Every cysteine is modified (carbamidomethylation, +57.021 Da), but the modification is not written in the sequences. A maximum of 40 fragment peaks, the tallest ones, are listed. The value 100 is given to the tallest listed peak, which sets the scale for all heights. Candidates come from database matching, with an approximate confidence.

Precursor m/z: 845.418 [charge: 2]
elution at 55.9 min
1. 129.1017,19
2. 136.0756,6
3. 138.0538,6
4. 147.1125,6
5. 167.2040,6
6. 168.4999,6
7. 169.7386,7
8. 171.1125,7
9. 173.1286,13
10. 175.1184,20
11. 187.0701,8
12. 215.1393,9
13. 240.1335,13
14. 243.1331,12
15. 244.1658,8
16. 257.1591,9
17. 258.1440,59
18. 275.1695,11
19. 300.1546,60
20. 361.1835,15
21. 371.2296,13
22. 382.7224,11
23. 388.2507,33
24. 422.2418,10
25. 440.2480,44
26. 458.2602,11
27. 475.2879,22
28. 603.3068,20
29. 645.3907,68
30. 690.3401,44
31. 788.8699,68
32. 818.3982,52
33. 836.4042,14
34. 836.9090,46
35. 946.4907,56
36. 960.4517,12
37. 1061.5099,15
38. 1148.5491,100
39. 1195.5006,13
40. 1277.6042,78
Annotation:
mz,ion
175.1184,y1
361.1835,y3
603.3068,y5
690.3401,y6
818.3982,y7
946.4907,y8
1061.5099,y9
1148.5491,y10
1277.6042,y11
788.8699,y14++
171.1125,b2
300.1546,b3
836.4042,precursor-H2O++
836.9090,precursor-NH3++
187.0701,int GE
215.1393,int EL-CO
243.1331,int EL
257.1591,int KQ
Assignment: IGELESDKQSLEGER
Est. probability: 99%
Other contenders: none close
PTMs: none
Formula: C69H116N20O29
Theoretical neutral mass: 1688.8217 Da
Source protein: CARD domain-containing protein (MEDL_3203, A0A8S3PVS4)
Measured neutral mass: 1688.821 Da
Order taken from the database: L11-E12, G13-E14

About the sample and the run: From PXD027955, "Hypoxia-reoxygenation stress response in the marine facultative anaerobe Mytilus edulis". Sample from Mytilus edulis. Digestive gland mitochondria; Pro-Q Diamond phosphoprotein enrichment; short SDS-PAGE, in-gel reduction, alkylation, trypsin digestion, StageTip cleanup; nano-LC reversed phase ESI-MS/MS on Q Exactive Plus, label-free. The sample: material: digestive gland mitochondria; extract: phosphoprotein enrichment; treatment: normoxic control. Digestion enzyme: trypsin.